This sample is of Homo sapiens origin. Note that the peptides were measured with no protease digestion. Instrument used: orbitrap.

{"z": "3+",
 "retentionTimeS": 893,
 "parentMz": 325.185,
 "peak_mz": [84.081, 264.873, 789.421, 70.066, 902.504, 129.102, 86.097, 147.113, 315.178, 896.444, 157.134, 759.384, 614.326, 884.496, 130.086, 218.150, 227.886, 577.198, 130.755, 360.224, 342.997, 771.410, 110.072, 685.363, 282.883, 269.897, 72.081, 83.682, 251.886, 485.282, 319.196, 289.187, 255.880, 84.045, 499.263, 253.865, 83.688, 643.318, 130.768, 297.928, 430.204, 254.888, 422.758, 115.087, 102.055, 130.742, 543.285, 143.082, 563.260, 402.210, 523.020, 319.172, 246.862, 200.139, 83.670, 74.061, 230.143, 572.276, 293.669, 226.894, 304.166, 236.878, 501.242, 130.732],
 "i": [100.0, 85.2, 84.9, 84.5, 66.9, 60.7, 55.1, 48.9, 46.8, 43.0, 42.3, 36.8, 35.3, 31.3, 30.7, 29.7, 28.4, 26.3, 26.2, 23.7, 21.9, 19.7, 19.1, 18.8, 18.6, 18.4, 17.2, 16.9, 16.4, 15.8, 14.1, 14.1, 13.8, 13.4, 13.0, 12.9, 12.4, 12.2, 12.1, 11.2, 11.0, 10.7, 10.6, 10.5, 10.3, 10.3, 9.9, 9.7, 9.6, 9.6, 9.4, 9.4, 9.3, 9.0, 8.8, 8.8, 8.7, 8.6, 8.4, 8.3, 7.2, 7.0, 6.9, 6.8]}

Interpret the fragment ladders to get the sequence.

The neutral mass of the precursor (m/z 325.185, 3+) is 972.533 Da.

Reading the y ions from the C-terminus, with water plus a proton (19.018) as the start:
y1 147.113: +128.095 = K
y2 218.150: +71.037 = A
y3 289.187: +71.037 = A
y4 360.224: +71.037 = A
y(n) 789.421: +429.197 = a gap, left open
y(n) 902.504: +113.083 = L/I
The gap from the last y ion to the whole peptide (MH+) is 71.04, which corresponds to A

b ladder, read from the N-terminal end, beginning with a proton (1.007):
b(n) 485.282: +484.275 = a gap, left open
b(n) 614.326: +129.044 = E
b(n) 685.363: +71.037 = A
End of the b ladder to MH+ - H2O: 270.17 = a gap, left open

The complement of y 789.421 lies 300.16 from b 485.282: a gap, left open

Combined: AL{300.16}EAAAK. These steps give only the mass of each gap. Read L as L or I.

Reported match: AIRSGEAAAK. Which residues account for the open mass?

300.16 = RSG (calculated 300.155)
Total: 972.535 Da calculated, 972.533 Da from the precursor.

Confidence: 99%
Labelled peaks: 74.061 y1++, 84.045 imm. E-H2O, 84.081 imm. K-NH3, 86.097 imm. L/I, 102.055 imm. E, 129.102 y1-H2O+, 130.086 y1-NH3+, 147.113 y1+, 157.134 a2+, 200.139 y2-H2O+, 218.150 y2+, 289.187 y3+, 360.224 y4+, 430.204 int. RSGE, 485.282 b5+, 614.326 b6+, 685.363 b7+, 771.410 y8-H2O+, 789.421 y8+, 884.496 y9-H2O+, 902.504 y9+